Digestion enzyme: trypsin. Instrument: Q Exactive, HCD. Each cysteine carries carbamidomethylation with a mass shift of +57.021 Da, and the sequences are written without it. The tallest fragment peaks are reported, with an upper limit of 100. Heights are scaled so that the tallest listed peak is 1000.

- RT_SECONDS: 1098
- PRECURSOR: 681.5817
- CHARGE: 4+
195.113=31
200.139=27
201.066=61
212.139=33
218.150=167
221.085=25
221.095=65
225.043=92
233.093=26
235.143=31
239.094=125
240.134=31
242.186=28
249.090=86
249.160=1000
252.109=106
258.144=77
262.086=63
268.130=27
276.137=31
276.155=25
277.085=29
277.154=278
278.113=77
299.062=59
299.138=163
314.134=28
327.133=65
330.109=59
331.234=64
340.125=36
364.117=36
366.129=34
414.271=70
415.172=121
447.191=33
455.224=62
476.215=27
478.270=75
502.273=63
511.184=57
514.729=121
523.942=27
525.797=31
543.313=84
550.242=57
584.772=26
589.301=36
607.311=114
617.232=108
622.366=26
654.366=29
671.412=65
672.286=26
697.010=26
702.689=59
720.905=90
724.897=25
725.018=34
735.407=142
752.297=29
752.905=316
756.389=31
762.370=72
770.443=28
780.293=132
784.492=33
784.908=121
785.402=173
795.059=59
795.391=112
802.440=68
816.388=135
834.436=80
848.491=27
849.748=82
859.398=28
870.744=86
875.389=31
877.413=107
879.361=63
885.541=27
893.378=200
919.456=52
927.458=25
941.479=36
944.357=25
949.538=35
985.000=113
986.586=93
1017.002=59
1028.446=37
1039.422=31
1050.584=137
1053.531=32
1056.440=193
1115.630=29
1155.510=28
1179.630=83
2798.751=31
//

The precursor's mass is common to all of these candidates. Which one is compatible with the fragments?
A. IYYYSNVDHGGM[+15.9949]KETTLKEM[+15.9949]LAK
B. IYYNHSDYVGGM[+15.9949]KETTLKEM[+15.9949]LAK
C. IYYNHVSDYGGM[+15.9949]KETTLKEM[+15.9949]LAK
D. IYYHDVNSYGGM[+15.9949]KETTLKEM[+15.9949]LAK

Best fit: B
Count the b and y ions that match: 17 for A, 22 for B, 19 for C and 17 for D.

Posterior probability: 99%
What each peak is: 218.150 y(2) +AK | 331.234 y(3) +L | 478.270 y(4) +M[+15.9949] | 607.311 y(5) +E | 735.407 y(6) +K | 848.491 y(7) +L | 949.538 y(8) +T | 1050.584 y(9) +T | 525.797 y(9)^2+ | 1179.630 y(10) +E | 654.366 y(11)^2+ +K | 756.389 y(13)^2+ +GM[+15.9949] | 784.908 y(14)^2+ +G | 834.436 y(15)^2+ +V | 1017.002 y(18)^2+ +SDY | 816.388 y(21)^3+ +YNH | 870.744 y(22)^3+ +Y | 277.154 b(2) +IY | 893.378 b(7) | 447.191 b(7)^2+ | 1056.440 b(8) +Y | 1155.510 b(9) +V | 200.139 y(2)-H2O | 414.271 y(4)-CH4SO | 543.313 y(5)-CH4SO | 589.301 y(5)-H2O | 671.412 y(6)-CH4SO | 784.492 y(7)-CH4SO | 885.541 y(8)-CH4SO | 986.586 y(9)-CH4SO | 1115.630 y(10)-CH4SO | 622.366 y(11)-CH4SO^2+ | 752.905 y(14)-CH4SO^2+ | 802.440 y(15)-CH4SO^2+ | 985.000 y(18)-CH4SO^2+ | 1039.422 b(8)-NH3 | 249.160 a(2) | 1028.446 a(8) | 240.134 internal KE-H2O | 242.186 internal LK | 249.090 internal EM[+15.9949]-CO | 252.109 internal NH | 258.144 internal KE | 262.086 internal GGM[+15.9949] | 276.137 internal M[+15.9949]K | 277.085 internal EM[+15.9949] | 278.113 internal YN | 299.138 internal YY-CO | 327.133 internal YY | 340.125 internal HSD | 366.129 internal SDY | 415.172 internal YNH